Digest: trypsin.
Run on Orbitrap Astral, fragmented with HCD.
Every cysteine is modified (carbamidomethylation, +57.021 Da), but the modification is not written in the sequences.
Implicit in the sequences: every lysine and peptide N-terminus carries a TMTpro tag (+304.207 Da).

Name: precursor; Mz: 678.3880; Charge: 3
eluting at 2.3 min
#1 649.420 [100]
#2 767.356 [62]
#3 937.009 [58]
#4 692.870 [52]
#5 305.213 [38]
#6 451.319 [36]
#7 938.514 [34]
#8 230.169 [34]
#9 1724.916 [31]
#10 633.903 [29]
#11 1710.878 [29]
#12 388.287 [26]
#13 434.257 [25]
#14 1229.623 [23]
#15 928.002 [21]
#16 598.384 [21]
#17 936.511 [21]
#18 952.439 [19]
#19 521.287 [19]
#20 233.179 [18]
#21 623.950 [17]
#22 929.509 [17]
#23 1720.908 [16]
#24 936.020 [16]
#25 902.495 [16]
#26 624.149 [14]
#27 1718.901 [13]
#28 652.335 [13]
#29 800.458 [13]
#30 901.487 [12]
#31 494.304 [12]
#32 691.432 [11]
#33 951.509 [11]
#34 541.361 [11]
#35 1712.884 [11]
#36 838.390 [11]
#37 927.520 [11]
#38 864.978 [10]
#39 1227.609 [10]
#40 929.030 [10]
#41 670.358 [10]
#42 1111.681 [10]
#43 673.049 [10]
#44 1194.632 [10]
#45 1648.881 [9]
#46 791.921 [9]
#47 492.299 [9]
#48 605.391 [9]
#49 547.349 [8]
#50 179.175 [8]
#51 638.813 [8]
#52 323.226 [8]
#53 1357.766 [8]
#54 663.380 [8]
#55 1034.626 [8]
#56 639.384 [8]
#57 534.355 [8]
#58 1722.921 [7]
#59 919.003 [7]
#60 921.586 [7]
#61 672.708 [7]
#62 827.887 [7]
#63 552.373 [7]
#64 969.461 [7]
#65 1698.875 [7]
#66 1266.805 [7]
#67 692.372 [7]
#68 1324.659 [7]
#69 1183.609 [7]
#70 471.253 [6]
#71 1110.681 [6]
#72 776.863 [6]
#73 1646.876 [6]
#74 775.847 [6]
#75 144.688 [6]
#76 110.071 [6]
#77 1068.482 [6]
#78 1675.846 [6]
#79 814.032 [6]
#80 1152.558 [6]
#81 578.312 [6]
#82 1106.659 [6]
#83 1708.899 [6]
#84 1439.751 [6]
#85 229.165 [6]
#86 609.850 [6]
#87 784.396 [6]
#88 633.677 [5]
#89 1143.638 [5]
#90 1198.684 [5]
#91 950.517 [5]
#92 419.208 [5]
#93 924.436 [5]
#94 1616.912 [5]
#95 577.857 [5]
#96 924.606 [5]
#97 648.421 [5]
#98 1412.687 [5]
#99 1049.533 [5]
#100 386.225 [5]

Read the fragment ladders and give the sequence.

Precursor m/z 678.3880, charge 3+, neutral mass 2032.142 Da.

y series, reading in from the C-terminus, initial value water plus a proton (19.018):
y1 451.319: +432.301 = K(+304.21)
y2 552.373: +101.054 = T
y3 649.420: +97.047 = P
y ion 1266.805: +617.385 = a gap that this step does not resolve
Delta (MH+ - last y): 766.34 = a gap that this step does not resolve

We read the b series from the N-terminus, starting from a proton (1.007):
b1 434.257: +433.250 = E with the terminal +304.21
b2 521.287: +87.030 = S
b3 652.335: +131.048 = M
b4 767.356: +115.021 = D
b5 838.390: +71.034 = A
b6 952.439: +114.049 = N

b 952.439 plus y 649.420 differs from the neutral mass plus two protons by 432.30 = K(+304.21)

Match = ESMDANKPTK, mass (calc.) = 2032.144 Da.

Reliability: confident
Assignments:
  305.213 intact tag
  434.257 b1
  451.319 y1
  521.287 b2
  534.355 y2-18
  541.361 y4^2
  552.373 y2
  598.384 y5^2
  633.903 y6^2
  649.420 y3
  652.335 b3
  672.708 parent-17^3
  692.870 b7^2
  767.356 b4
  791.921 b9^2
  800.458 y9^2
  838.390 b5
  924.436 a6
  952.439 b6
  1266.805 y6